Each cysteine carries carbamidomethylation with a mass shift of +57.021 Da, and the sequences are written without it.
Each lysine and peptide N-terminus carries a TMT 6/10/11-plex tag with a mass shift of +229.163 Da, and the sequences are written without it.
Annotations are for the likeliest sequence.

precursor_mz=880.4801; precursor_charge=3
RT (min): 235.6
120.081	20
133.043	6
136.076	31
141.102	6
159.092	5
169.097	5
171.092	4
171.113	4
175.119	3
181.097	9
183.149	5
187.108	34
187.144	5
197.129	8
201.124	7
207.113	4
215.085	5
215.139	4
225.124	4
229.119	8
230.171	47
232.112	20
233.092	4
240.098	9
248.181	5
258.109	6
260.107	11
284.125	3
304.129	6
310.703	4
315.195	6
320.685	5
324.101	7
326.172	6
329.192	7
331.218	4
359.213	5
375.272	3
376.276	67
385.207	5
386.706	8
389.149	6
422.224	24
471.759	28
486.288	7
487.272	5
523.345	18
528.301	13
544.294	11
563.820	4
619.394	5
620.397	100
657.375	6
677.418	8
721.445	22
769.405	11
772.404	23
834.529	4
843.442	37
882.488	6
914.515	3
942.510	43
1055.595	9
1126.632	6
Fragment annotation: {"376.276": "y1", "523.345": "y2", "620.397": "y3", "310.703": "y3 2+", "721.445": "y4", "834.529": "y5", "359.213": "b1", "487.272": "b2", "544.294": "b3", "657.375": "b4", "772.404": "b5", "843.442": "b6", "942.510": "b7", "1055.595": "b8", "1126.632": "b9", "331.218": "a1", "914.515": "a7", "171.113": "internal GI", "187.144": "internal LT-CO", "197.129": "internal LT-H2O", "201.124": "internal ID-CO", "215.139": "internal LT", "229.119": "internal ID", "232.112": "internal CV-CO", "240.098": "internal EQ-H2O", "258.109": "internal EQ", "260.107": "internal CV", "324.101": "internal YC", "389.149": "internal CVE", "120.081": "imm. F", "133.043": "imm. C(cam)", "136.076": "imm. Y", "230.171": "cleaved tag"}
Call: EQGIDAVLAYCVEQLTPFK
Confidence: 99%
Modifications: only the fixed ones
Theoretical neutral mass: 2638.4082 Da
Share of listed intensity explained: 70%
Source protein: Triosephosphate isomerase (EMIHUDRAFT_446527, R1BAE6)
Species: Emiliania huxleyi
Stretches of unproven order: Y10-Q14

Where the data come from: Derived from Emiliania huxleyi. enzyme=trypsin. The instrument was Q Exactive HF, and the fragmentation method was HCD.